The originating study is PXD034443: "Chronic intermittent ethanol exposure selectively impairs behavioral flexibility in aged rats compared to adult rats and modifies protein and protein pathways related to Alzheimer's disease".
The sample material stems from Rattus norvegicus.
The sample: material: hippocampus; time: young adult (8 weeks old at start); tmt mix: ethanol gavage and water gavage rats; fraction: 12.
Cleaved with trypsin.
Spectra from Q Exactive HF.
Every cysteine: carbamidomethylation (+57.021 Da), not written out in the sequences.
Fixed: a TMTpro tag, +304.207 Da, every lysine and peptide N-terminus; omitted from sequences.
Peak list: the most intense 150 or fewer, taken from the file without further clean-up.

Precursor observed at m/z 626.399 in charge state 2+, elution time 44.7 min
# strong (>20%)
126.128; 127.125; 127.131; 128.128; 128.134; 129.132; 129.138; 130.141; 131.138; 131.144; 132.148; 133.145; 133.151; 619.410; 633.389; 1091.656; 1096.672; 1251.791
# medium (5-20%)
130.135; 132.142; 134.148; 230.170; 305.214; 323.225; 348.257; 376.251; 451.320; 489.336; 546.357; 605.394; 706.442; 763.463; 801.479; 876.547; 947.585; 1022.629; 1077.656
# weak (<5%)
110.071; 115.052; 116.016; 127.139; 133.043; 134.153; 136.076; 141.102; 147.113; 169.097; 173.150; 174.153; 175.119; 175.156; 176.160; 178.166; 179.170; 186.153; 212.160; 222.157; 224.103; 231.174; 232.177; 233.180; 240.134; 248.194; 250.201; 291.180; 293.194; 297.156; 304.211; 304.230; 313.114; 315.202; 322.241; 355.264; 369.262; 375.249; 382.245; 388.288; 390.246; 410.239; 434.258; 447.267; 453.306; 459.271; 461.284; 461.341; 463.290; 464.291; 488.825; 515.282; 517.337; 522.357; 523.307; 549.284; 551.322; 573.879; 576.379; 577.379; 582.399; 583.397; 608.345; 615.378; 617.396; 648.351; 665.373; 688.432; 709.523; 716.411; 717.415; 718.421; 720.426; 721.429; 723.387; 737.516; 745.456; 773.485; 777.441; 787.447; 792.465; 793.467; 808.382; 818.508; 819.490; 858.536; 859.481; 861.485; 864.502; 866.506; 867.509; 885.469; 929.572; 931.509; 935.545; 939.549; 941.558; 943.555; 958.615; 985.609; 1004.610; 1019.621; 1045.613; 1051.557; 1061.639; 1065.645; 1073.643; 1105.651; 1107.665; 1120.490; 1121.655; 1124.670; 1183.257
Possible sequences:
#1 ALGSPAK: 99%
Mods: only the fixed ones; Intensity explained: 78%; Bond coverage: 6 of 6; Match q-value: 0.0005
Assigned peaks:
126.128 reporter
127.125 reporter
127.131 reporter
127.139 reporter
128.128 reporter
128.134 reporter
129.132 reporter
129.138 reporter
130.135 reporter
130.141 reporter
131.138 reporter
131.144 reporter
132.142 reporter
132.148 reporter
133.145 reporter
133.151 reporter
134.148 reporter
134.153 reporter
305.214 whole tag
348.257 a1+
376.251 b1+
451.320 y1+
461.341 a2+
489.336 b2+
522.357 y2+
546.357 b3+
605.394 a4+
615.378 b4-H2O+
617.396 precursor-H2O++
619.410 y3+
633.389 b4+
688.432 y4-H2O+
706.442 y4+
745.456 y5-H2O+
763.463 y5+
773.485 a6+
801.479 b6+
858.536 y6-H2O+
876.547 y6+
1251.791 precursor+